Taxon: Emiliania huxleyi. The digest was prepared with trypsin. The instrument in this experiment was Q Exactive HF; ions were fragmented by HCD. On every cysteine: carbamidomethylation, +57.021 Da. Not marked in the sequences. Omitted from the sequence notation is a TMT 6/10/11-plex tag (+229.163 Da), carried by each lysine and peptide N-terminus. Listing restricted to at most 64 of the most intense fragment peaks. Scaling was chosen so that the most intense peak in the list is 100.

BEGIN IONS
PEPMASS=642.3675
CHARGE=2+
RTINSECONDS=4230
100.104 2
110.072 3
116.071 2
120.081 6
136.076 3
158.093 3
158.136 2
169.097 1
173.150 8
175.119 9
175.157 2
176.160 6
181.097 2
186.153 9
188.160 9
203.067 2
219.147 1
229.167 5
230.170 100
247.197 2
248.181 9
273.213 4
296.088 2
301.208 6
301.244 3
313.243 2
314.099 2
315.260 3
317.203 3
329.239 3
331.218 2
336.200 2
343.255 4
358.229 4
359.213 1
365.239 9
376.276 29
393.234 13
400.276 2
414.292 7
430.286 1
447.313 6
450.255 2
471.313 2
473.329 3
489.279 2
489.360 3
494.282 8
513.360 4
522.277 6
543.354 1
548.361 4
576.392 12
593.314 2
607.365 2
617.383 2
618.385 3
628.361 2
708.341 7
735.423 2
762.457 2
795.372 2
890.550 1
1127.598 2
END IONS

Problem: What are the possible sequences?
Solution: YEADSLK
Reliability: confident, 99%

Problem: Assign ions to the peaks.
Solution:
imm(Y): 136.076
whole tag: 230.170
a1: 365.239
y1: 376.276
b1: 393.234
y2: 489.360
a2: 494.282
b2: 522.277
y3: 576.392
b3: 593.314
b4: 708.341
y5: 762.457
b5: 795.372

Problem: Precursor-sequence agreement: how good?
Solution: Taking 642.3660 as the calculated m/z, the error equals +2.3 ppm.

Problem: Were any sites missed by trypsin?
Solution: Missed cleavages: none.